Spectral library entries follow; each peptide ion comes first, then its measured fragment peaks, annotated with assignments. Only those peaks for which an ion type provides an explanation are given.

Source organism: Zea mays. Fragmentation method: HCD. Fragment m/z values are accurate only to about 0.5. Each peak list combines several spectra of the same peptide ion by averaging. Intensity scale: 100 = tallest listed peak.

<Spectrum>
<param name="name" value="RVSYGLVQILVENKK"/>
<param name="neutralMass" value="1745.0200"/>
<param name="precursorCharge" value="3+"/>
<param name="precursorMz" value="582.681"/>
<mz_array>136.12 147.21 228.21 343.19 365.99 372.28 388.31 389.25 422.31 452.54 477.59 518.43 519.49 563.42 564.45 617.49 618.40 648.50 676.47 677.48 730.54 731.54 775.52 776.52 843.64 844.61 903.62 904.59 953.65 954.63 971.62 972.67 1016.78 1017.74</mz_array>
<intensity_array>8.3 10.8 12.2 5.4 6.3 6.6 8.1 12.2 6.0 7.3 18.3 18.6 4.7 33.9 11.7 26.3 10.2 22.2 100.0 33.3 38.6 15.9 37.6 18.4 27.1 12.3 43.8 16.7 5.3 11.7 12.5 6.5 11.6 4.9</intensity_array>
<ion>"Y immonium" "y1" "a2" "b3" "y6++" "y3-NH3" "b7++" "y3" "y7++" "b8++" "y8-H2O++" "y4" "y4 isotope" "b5" "b5 isotope" "y5" "y5 isotope" "a6" "b6" "b6 isotope" "y6" "y6 isotope" "b7" "b7 isotope" "y7" "y7 isotope" "b8" "b8 isotope" "y8-H2O" "y8-NH3" "y8" "y8 isotope" "b9" "b9 isotope"</ion>
</Spectrum>
Certainty: very high

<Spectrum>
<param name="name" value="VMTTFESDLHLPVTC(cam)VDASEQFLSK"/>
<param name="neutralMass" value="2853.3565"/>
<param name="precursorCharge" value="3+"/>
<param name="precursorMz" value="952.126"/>
<mz_array>231.16 332.24 562.36 572.49 838.55 909.56 972.77 1006.59 1024.58 1073.83 1123.66 1138.02 1161.58 1283.69 1284.69 1313.00 1384.74 1580.86 1581.87 1693.92</mz_array>
<intensity_array>45.3 23.0 8.7 10.0 33.5 43.6 16.3 12.8 69.3 15.1 27.1 12.5 13.3 18.4 10.9 52.4 26.2 100.0 68.3 14.9</intensity_array>
<ion>"b2" "b3" "b5-H2O or y10++" "b10-H2O++" "y7" "y8" "y17++" "y9-H2O or b9-H2O" "y9 or b9" "y19++" "y10" "y20++" "b10" "y11" "y11 isotope" "y23++" "y12" "y14" "y14 isotope" "y15"</ion>
</Spectrum>
Certainty: very high